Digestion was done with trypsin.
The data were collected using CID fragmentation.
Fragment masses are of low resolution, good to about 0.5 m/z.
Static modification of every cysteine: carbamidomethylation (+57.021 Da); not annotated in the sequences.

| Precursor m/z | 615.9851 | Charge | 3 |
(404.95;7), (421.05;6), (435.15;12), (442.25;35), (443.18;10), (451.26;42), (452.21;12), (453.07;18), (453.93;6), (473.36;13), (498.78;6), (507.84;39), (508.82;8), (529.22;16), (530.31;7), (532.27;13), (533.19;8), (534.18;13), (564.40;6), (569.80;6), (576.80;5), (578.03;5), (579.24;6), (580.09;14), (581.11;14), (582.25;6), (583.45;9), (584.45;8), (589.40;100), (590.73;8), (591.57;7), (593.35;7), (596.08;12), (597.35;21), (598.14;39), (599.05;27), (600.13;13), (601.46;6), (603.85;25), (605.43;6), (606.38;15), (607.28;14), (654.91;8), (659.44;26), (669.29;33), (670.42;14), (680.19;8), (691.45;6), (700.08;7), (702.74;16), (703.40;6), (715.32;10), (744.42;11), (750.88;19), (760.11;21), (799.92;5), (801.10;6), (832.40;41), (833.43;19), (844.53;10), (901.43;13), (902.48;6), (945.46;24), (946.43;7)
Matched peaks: y4 = 442.25, y5 = 529.22, y7 = 715.32, y9 = 901.43, y9^2 = 451.26, y10^2 = 507.84, y11^2 = 589.40, y12^2 = 654.91, y14^2 = 760.11, b6 = 669.29, b7 = 832.40, b8 = 945.46, b8^2 = 473.36, b12^2 = 659.44, b13^2 = 702.74, y4 M+1 = 443.18, y5 M+1 = 530.31, b6 M+1 = 670.42, b7 M+1 = 833.43, y9 M+1 = 902.48, b8 M+1 = 946.43
Match: IDVPLMYIGEDASPGLR (prob. 99%)
Elemental formula: C82H132N20O26S
Calculated mass: 1844.9342 Da
Mass error: -0.4 ppm
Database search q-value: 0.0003